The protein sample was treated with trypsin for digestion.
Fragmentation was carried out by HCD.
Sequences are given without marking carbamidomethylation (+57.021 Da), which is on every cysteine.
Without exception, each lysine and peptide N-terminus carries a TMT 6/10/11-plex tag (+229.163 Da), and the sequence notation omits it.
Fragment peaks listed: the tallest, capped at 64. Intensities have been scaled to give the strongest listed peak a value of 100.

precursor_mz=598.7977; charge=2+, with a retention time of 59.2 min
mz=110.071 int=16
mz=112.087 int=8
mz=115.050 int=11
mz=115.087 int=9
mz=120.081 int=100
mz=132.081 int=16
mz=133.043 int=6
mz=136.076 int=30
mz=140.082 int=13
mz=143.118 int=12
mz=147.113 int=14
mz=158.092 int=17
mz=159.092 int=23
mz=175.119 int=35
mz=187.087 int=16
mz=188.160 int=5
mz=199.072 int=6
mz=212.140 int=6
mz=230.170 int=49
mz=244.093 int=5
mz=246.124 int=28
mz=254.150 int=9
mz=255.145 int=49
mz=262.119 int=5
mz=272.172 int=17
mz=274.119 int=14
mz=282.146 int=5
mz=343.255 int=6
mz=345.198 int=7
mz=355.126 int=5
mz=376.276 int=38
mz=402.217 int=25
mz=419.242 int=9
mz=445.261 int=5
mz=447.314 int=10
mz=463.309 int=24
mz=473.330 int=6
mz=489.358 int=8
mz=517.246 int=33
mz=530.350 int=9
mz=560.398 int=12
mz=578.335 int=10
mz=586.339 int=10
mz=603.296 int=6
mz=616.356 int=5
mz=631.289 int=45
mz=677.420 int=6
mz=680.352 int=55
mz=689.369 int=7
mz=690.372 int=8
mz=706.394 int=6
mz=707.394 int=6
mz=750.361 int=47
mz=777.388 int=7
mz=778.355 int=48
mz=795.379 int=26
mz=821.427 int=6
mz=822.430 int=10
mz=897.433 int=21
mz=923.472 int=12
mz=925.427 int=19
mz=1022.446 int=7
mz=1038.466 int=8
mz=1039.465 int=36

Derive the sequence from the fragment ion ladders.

The precursor ion (m/z 598.7977, charge 2+) has a neutral mass of 1195.581 Da.

y ladder as read from the C-terminus, with water plus a proton (19.018) as the base:
y1 175.119: +156.101 = R
y2 272.172: +97.053 = P
y3 419.242: +147.070 = F
y ion 680.352: +261.110 = possibly F + N
y ion 795.379: +115.027 = D
From the end of the y ladder to the whole peptide (MH+): 401.21 = possibly D + G, after taking off the terminal +229.16

b ladder, read from the N-terminal end, beginning with a proton (1.007):
b2 402.217: +401.210 = possibly D + G, after taking off the terminal +229.16
b3 517.246: +115.029 = D
b ion 631.289: +114.043 = maybe N, or G + G
b ion 778.355: +147.066 = F
b ion 925.427: +147.072 = F
MH+ minus water minus the last b ion: 253.15 = possibly P + R

What the steps support is [401.210 Da]D[114.043 Da]FFPR; they leave the rest open.

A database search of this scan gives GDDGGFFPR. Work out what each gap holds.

(+229.16)-GD weighs 401.211, for the gap of 401.210.
GG weighs 114.043, for the gap of 114.043.
The whole peptide comes to 1195.582 Da, against 1195.581 measured.

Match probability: 0.99
Peaks accounted for: Imm-R-17 = 112.087, int(GG) = 115.050, Imm-F = 120.081, y1-17 = 158.092, y1 = 175.119, intact tag = 230.170, y2-17 = 255.145, int(GGF) = 262.119, y2 = 272.172, b2 = 402.217, y3 = 419.242, b3 = 517.246, a5 = 603.296, b5 = 631.289, y6 = 680.352, a6 = 750.361, b6 = 778.355, y7 = 795.379, a7 = 897.433, b7 = 925.427